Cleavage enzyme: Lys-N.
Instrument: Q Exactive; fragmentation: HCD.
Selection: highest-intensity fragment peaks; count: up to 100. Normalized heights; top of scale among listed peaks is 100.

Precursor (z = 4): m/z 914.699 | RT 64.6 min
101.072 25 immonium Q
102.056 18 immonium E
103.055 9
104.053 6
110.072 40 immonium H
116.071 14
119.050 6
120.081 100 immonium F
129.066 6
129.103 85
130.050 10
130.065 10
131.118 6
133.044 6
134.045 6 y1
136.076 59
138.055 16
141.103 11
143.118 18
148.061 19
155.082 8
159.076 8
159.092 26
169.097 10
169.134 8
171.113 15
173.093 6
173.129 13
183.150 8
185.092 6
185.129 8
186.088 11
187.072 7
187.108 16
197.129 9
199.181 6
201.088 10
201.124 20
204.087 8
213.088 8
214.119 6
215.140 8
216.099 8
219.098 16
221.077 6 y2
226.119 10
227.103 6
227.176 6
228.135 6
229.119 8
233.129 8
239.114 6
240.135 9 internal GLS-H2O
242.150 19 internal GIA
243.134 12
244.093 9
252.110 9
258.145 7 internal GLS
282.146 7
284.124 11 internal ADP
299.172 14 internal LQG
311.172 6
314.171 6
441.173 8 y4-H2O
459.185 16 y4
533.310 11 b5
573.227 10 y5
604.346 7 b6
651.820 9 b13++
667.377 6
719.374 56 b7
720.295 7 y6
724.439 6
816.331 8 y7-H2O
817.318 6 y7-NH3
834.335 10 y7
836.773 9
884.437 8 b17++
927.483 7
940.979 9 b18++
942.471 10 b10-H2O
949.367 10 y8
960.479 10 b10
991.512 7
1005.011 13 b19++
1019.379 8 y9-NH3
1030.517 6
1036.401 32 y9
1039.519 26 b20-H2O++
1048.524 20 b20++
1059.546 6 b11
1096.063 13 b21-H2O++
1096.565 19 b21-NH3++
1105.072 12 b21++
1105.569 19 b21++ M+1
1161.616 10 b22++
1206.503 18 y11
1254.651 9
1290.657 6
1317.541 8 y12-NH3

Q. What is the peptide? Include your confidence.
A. {"KSFGIADPGSVNELTNHLQSLLQGLSDNFNHTSD": "very high, 99%"}

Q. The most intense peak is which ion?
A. The m/z 120.081 peak is immonium F, meaning the immonium ion of phenylalanine.

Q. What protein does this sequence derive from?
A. Heat shock factor binding protein 1 (A0A1I8FHN8), residues 109 to 142 (shared; other genes: 3).

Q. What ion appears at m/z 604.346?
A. The signal at m/z 604.346 is annotated b6: the first 6 residues (KSFGIA), charge 1+.